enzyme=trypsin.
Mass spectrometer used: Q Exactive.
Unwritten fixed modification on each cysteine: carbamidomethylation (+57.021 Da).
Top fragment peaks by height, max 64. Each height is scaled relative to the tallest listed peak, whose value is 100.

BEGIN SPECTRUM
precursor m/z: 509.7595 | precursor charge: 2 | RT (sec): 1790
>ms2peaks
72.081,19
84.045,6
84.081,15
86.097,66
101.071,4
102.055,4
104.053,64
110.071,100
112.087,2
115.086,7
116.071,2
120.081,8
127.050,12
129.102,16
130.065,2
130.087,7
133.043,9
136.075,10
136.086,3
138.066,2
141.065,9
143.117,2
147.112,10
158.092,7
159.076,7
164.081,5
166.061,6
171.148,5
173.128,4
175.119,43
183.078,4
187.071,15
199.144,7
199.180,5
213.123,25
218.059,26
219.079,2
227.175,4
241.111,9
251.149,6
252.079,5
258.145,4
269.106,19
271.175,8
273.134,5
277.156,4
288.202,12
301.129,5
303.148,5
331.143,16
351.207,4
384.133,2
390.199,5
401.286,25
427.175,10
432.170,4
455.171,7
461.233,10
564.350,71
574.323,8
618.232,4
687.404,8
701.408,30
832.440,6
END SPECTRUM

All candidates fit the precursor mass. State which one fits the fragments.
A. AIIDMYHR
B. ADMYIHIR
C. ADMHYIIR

Pick C, ADMHYIIR. The b and y ions that match come to 1 for A, 6 for B and 10 for C.

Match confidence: firm
Fragment assignments: immonium L/I 86.10, immonium M 104.05, immonium H 110.07, immonium R-NH3 112.09, immonium Y 136.08, y1-NH3 158.09, a2 159.08, y1 175.12, b2 187.07, int II-CO 199.18, int II 227.18, int MH-CO 241.11, int MH 269.11, y2-NH3 271.18, int HY-CO 273.13, int YI 277.16, y2 288.20, int HY 301.13, y5^2 351.21, int DMH 384.13, y3 401.29, a4 427.18, int MHY 432.17, b4 455.17, y4 564.35, b5 618.23, y5 701.41, y6 832.44